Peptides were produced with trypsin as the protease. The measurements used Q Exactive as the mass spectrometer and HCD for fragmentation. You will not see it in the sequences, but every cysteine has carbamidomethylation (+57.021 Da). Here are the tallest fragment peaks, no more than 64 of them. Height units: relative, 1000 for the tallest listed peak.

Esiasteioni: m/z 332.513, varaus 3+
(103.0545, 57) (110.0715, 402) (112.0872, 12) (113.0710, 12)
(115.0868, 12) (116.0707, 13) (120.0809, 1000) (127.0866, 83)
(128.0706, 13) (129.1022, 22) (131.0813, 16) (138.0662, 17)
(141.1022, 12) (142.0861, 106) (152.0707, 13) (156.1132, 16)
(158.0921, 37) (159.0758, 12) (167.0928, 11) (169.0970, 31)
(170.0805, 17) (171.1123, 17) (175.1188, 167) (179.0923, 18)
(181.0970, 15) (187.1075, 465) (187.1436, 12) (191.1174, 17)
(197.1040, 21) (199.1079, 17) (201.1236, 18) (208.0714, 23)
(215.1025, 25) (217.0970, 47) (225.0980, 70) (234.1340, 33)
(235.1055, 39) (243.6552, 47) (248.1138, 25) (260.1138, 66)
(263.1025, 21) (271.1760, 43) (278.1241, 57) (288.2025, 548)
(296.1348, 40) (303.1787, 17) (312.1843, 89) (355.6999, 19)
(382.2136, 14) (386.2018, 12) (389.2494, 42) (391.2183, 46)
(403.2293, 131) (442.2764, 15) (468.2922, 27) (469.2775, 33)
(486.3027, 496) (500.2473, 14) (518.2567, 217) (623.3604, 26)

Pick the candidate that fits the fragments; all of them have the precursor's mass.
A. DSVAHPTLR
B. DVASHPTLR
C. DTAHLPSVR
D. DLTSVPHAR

B
A count of matched b and y ions gives 7 for A, 10 for B, 1 for C and 1 for D.

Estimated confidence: 99%
Peak annotations: 288.2025 y2; 486.3027 y4; 187.1075 a2; 110.0715 imm H; 175.1188 y1; 312.1843 y5^2; 225.0980 SH internal; 278.1241 ASH-H2O internal; 243.6552 y4^2; 391.2183 y7^2; 271.1760 y2-NH3; 389.2494 y3; 296.1348 ASH internal; 158.0921 y1-NH3; 469.2775 y4-NH3; 468.2922 y4-H2O; 623.3604 y5; 215.1025 b2; 197.1040 SH-CO internal; 355.6999 y6^2; 303.1787 y5-H2O^2; 171.1123 VA internal; 199.1079 PT internal; 131.0813 AS-CO internal; 181.0970 PT-H2O internal; 382.2136 y7-H2O^2; 112.0872 imm R-NH3; 159.0758 AS internal